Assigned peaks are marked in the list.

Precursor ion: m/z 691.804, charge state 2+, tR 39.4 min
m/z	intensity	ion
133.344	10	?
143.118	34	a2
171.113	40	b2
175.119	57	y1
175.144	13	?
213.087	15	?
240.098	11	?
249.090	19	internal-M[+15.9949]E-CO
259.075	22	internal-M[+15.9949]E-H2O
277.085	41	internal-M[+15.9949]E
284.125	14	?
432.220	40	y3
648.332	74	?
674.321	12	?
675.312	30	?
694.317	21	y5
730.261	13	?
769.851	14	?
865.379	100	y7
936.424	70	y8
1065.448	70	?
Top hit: GLM[+15.9949]EAGNFDQER (0.99)
Modifications: oxidation on M3; Monoisotopic mass: 1381.5932 Da; Cleavages seen: 6 of 11; Observed mass: 1381.593 Da

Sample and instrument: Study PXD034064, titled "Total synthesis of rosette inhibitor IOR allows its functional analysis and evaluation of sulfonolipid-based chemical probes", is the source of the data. For digestion, trypsin was used.